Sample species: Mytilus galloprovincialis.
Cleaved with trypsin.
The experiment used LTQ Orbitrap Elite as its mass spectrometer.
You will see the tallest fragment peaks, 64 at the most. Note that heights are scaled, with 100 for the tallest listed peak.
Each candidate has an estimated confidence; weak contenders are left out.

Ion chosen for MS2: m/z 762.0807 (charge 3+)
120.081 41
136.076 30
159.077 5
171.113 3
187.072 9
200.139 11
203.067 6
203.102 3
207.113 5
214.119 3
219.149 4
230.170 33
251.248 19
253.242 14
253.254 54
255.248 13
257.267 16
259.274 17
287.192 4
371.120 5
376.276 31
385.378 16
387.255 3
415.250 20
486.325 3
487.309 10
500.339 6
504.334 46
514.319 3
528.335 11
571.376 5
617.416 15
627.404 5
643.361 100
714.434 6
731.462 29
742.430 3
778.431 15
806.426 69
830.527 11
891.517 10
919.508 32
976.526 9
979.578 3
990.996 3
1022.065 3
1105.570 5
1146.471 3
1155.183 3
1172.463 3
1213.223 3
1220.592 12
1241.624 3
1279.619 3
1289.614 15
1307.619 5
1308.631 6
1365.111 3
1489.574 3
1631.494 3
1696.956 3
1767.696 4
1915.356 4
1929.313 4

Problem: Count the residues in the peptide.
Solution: 16 residues.

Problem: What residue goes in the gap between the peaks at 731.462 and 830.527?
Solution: Between the peaks lies a gap of 99.065, matching valine (V), for which the residue mass is 99.068.

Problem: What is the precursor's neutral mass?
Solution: In daltons, 2283.220, from (m/z − 1.00728) × 3.

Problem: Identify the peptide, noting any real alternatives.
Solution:
1. [TMT6plex]-GQIDYLGEDSFVNIQK[TMT6plex], secure

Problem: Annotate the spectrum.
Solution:
643.361	b4
806.426	b5
504.334	y2
120.081	imm. F
230.170	whole tag
919.508	b6
376.276	y1
136.076	imm. Y
731.462	y4
415.250	b2
778.431	a5
1289.614	b10-18
617.416	y3
1220.592	b9
830.527	y5
528.335	b3
487.309	y2-17
891.517	a6
187.072	GE internal
976.526	b7
500.339	a3
1308.631	b10 isotope
203.067	DS internal
714.434	y4-17
1105.570	b8
159.077	GE-28 internal
1307.619	b10
287.192	b1
387.255	a2
171.113	LG internal
486.325	y2-18
214.119	VN internal

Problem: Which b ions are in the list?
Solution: b1, b2, b3, b4, b5, b6, b7, b8, b9 and b10.

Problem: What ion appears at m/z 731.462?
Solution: At m/z 731.462 the ion is y4, which denotes the last 4 residues (NIQK), charge 1+.

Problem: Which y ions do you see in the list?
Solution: y1, y2, y3, y4 and y5.

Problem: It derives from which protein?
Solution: Glycogenin glucosyltransferase (MGAL_10B012400, A0A8B6HP07), residues 203 to 218.